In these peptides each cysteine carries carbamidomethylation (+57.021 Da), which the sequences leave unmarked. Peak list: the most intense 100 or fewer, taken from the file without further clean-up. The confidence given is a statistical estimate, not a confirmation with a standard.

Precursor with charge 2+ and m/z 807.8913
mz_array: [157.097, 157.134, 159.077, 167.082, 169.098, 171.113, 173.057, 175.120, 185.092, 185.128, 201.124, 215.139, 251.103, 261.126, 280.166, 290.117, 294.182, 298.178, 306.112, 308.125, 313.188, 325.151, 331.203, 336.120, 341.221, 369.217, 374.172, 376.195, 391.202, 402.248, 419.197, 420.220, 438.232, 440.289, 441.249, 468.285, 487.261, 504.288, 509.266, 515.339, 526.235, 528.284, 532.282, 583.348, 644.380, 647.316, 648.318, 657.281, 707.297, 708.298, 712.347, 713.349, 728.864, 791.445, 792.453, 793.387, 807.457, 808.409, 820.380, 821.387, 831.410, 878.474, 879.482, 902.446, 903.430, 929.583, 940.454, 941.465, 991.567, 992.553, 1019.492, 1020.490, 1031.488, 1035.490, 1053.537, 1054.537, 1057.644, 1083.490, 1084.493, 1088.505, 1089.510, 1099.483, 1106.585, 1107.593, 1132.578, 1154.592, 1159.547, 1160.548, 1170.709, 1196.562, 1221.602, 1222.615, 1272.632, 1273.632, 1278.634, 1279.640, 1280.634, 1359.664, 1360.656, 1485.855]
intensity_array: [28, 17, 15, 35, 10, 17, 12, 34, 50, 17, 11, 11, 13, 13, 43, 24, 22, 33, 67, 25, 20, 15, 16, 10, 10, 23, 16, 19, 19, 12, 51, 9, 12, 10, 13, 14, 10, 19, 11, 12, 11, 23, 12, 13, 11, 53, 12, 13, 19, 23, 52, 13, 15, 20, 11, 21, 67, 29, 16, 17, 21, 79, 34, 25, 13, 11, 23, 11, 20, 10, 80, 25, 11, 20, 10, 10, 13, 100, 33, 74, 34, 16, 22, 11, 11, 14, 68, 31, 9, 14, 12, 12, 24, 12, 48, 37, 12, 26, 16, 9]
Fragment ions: 526.24 [y4], 657.28 [y5], 1083.49 [y9], 1196.56 [y10], 728.86 [y12(2+)], 159.08 [b2], 306.11 [b3], 419.20 [b4], 532.28 [b5], 261.13 [y2-17], 821.39 [y7-64], 1019.49 [y9-64], 1132.58 [y10-64], 468.29 [b5-64], 391.20 [a4], 504.29 [a5], 1020.49 [y9-64 13C], 1084.49 [y9 13C]
ID: TGM[+15.9949]LLPTLDMTM[+15.9949]MK
Confidence in the match: 0.55
Could also be: TGM[+15.9949]LLPTLDMTMM[+15.9949]K - 0.30; other - 0.15
The fragments leave the site open.

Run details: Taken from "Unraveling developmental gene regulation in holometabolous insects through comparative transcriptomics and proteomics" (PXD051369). Species of origin: Bombyx mori. Proteins were subjected to digestion with trypsin. Fragment spectra were generated by HCD and measured on Orbitrap Exploris 480.